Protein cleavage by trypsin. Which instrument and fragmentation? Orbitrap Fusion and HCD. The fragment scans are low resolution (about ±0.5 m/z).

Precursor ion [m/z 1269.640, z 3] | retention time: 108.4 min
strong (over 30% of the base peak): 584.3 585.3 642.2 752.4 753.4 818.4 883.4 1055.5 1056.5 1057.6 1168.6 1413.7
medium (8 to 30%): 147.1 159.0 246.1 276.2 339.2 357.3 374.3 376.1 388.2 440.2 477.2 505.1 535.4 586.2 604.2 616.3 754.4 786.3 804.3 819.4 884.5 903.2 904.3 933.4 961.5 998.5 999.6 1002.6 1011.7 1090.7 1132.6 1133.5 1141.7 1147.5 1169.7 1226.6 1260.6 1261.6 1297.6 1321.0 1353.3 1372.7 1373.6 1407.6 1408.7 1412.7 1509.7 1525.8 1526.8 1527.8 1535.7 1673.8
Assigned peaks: 147.1 -> y1, 246.1 -> y2, 374.3 -> y3, 584.3 -> y5, 752.4 -> y7, 883.4 -> y8, 998.5 -> y9, 1055.5 -> y10, 1168.6 -> y11, 1297.6 -> y12, 1412.7 -> y13, 1525.8 -> y14, 276.2 -> b3, 505.1 -> b6, 604.2 -> b7, 961.5 -> b10, 1147.5 -> b12, 1260.6 -> b13, 1407.6 -> b14, 1535.7 -> b15, 904.3 -> b18^2+, 1011.7 -> b21^2+, 1141.7 -> b23^2+, 357.3 -> y3-NH3, 1002.6 -> b21-H2O^2+, 1132.6 -> b23-H2O^2+, 477.2 -> a6, 585.3 -> y5 iso1, 753.4 -> y7 iso1, 1056.5 -> y10 iso1, 1169.7 -> y11 iso1, 1408.7 -> b14 iso1
Suggested sequence: GAFTGAVSNREGLFQAAEGGTLFLDEIGDMPAPLQVK (near certain)
Mods: none | Intensity explained: 60% | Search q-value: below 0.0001 | Observed mass: 3805.898 Da | Stretches of unproven order: G1-F3, T4-A6, S8-R10, E11-G12, A16-E18, G19-T21, L22-F23, P31-A32, P33-L34